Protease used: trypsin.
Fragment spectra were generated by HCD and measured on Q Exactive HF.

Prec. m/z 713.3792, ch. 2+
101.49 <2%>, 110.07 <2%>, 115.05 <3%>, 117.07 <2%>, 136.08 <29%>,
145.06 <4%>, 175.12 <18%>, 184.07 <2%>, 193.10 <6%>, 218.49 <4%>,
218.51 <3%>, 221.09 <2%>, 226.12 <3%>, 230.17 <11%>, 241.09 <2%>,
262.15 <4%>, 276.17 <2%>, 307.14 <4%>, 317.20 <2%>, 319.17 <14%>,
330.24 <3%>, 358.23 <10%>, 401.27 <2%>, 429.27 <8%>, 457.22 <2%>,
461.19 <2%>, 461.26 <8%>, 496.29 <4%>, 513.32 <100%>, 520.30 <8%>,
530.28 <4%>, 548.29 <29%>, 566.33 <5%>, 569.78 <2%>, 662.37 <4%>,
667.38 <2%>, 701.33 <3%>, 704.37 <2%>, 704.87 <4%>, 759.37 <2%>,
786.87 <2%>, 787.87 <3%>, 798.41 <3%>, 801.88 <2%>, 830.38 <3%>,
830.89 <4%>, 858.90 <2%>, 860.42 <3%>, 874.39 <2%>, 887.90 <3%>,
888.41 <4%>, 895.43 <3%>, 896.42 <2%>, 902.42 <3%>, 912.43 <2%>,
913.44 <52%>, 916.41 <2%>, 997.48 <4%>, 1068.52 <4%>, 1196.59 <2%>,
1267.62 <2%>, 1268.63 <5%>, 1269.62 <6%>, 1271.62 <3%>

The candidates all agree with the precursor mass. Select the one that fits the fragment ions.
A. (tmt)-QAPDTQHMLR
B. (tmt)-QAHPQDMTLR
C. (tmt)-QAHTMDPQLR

Answer: C ((tmt)-QAHTMDPQLR). Matching b and y ions: 6 for A, 9 for B and 13 for C.

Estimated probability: 0.99
Annotated peaks: 175.12: y1, 513.32: y4, 860.42: y7, 997.48: y8, 1068.52: y9, 358.23: b1, 429.27: b2, 566.33: b3, 667.38: b4, 798.41: b5, 913.44: b6, 457.22: b6^2+, 569.78: b8^2+, 496.29: y4-NH3, 895.43: b6-H2O, 896.42: b6-NH3, 330.24: a1, 401.27: a2, 704.37: precursor-H2O^2+, 704.87: precursor-NH3^2+, 226.12: int. PQ, 110.07: imm. H, 230.17: tag ion